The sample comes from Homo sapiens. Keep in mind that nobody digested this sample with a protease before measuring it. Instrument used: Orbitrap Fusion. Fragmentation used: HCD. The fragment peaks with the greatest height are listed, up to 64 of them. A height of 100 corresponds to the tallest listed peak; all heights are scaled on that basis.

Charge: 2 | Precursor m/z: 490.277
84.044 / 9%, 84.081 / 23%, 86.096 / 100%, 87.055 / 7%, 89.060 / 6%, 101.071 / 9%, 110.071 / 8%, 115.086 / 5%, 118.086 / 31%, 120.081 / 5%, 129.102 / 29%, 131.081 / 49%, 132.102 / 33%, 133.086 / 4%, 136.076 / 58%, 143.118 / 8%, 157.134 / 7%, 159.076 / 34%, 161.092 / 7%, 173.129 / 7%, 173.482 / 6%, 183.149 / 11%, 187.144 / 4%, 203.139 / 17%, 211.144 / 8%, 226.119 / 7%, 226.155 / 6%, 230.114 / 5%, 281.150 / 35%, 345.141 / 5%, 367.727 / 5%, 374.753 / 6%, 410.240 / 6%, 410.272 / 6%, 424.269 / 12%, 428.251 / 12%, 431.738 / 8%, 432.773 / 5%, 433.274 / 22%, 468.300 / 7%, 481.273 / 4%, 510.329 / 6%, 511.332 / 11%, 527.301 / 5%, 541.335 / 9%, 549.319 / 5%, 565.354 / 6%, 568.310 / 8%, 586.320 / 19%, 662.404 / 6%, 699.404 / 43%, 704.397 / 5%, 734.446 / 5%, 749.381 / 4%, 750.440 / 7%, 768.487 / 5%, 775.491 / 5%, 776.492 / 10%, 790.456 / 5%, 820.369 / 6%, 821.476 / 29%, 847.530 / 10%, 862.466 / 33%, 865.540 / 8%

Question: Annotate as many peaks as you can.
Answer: 84.08 -> K-NH3 immonium, 86.10 -> L/I immonium, 118.09 -> y1+, 131.08 -> a2+, 136.08 -> Y immonium, 159.08 -> b2+, 230.11 -> b3+, 281.15 -> y2+, 345.14 -> b4+, 428.25 -> int(ADKL), 431.74 -> b8++, 481.27 -> parent-H2O++, 568.31 -> b6-H2O+, 586.32 -> b6+, 699.40 -> b7+, 750.44 -> y6+, 821.48 -> y7+, 862.47 -> b8+

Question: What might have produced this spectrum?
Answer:
  SAADKLIYV, 0.99

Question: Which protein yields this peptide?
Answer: Protein mono-ADP-ribosyltransferase PARP9 (PARP9, Q8IXQ6), residues 753 to 761.